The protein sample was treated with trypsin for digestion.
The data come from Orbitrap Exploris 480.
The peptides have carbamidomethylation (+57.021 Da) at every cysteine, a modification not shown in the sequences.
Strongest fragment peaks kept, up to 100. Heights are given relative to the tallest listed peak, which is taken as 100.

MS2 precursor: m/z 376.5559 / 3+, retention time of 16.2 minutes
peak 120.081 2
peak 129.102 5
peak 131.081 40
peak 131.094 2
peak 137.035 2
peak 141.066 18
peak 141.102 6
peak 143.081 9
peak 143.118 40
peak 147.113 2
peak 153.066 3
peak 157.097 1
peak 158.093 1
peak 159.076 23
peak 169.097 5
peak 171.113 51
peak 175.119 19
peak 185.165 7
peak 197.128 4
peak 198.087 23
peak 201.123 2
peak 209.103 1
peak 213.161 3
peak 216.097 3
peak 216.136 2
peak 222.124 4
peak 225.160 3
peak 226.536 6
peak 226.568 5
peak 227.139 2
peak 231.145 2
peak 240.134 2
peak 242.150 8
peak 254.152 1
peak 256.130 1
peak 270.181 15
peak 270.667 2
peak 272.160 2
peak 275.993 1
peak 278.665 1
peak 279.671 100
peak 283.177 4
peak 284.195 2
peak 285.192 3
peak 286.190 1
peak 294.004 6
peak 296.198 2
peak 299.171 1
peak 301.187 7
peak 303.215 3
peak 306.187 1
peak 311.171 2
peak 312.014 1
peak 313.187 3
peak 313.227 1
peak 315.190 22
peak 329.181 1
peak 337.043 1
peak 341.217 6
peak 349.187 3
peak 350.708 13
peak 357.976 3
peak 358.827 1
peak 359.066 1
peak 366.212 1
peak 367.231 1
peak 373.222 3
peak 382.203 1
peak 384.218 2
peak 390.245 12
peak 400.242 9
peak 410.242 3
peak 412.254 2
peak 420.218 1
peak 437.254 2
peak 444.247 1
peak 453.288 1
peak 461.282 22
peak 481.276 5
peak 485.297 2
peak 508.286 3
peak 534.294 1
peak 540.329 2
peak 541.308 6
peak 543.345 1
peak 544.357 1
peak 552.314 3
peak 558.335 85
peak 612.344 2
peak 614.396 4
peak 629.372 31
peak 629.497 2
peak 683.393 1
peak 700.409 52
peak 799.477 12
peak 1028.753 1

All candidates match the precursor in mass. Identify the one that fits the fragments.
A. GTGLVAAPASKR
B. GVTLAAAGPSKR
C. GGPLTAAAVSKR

A = GTGLVAAPASKR. Ion types: b and y; matched: 17 for A, 4 for B and 3 for C.

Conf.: 99%
Matched peaks: 175.119 (y1 +R), 303.215 (y2 +K), 390.245 (y3 +S), 461.282 (y4 +A), 231.145 (y4^2), 558.335 (y5 +P), 279.671 (y5^2), 629.372 (y6 +A), 315.190 (y6^2), 700.409 (y7 +A), 350.708 (y7^2), 799.477 (y8 +V), 400.242 (y8^2), 485.297 (y10^2 +GL), 159.076 (b2 +GT), 216.097 (b3 +G), 329.181 (b4 +L), 158.093 (y1-NH3), 286.190 (y2-NH3), 373.222 (y3-NH3), 540.329 (y5-H2O), 541.308 (y5-NH3), 270.667 (y5-H2O^2), 612.344 (y6-NH3), 306.187 (y6-H2O^2), 141.066 (b2-H2O), 198.087 (b3-H2O), 311.171 (b4-H2O), 410.242 (b5-H2O), 481.276 (b6-H2O), 552.314 (b7-H2O), 131.081 (a2), 301.187 (a4), 141.102 (int AP-CO), 143.081 (int AA), 143.118 (int GL-CO), 169.097 (int AP), 171.113 (int GL), 185.165 (int LV-CO), 213.161 (int LV), 216.136 (int SK), 240.134 (int AAP), 242.150 (int VAA), 256.130 (int PAS), 270.181 (int GLV), 272.160 (int TGL), 284.195 (int LVA), 341.217 (int GLVA)